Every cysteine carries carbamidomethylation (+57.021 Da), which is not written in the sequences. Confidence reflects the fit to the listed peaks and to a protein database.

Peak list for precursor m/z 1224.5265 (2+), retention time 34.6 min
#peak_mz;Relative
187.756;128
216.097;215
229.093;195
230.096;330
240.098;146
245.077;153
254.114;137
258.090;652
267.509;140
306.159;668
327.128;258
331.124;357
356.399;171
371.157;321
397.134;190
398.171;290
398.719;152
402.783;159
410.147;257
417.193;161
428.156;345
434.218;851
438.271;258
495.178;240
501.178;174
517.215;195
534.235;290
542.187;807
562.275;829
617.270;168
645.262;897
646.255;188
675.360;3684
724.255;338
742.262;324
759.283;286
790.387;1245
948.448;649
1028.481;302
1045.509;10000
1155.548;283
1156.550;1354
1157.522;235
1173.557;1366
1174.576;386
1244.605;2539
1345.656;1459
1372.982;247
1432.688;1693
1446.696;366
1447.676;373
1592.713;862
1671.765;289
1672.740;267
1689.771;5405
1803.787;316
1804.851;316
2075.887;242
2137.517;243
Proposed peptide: EASGADNNPCSTAQPSADLQQMR
Confidence: very strong, 99%
Modified residues: only the fixed ones; Formula: C95H154N32O40S2; Monoisotopic mass: 2447.0442 Da; Matched intensity: 84%; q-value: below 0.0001; Measured neutral mass: 2447.038 Da; Order not shown by the fragments: E1-N8, S16-A17, M22-R23
Fragment matches:
* 306.159 = y2
* 434.218 = y3
* 562.275 = y4
* 675.360 = y5
* 790.387 = y6
* 948.448 = y8
* 1045.509 = y9
* 1173.557 = y10
* 1244.605 = y11
* 1345.656 = y12
* 1432.688 = y13
* 1592.713 = y14
* 1689.771 = y15
* 759.283 = b8
* 417.193 = y3-NH3
* 1028.481 = y9-NH3
* 1155.548 = y10-H2O
* 1156.550 = y10-NH3
* 1671.765 = y15-H2O
* 1672.740 = y15-NH3
* 327.128 = b4-H2O
* 398.171 = b5-H2O
* 742.262 = b8-NH3
* 216.097 = int ASG
* 229.093 = int NN
* 230.096 = int PC-CO
* 258.090 = int PC
* 331.124 = int SGAD
* 371.157 = int PSAD
* 645.262 = int PCSTAQ

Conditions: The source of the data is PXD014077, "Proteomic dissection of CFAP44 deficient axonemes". Source species: Leishmania mexicana MHOM/GT/2001/U1103. Promastigotes extracted with 1% octylglucoside, then 1M NaCl; flagellar skeletons purified by sucrose gradient centrifugation; FASP tryptic digestion; LC-MS/MS on Q Exactive; label-free quantitation (SINQ). Proteins were proteolysed with trypsin. Instrument: Q Exactive; fragmentation: HCD.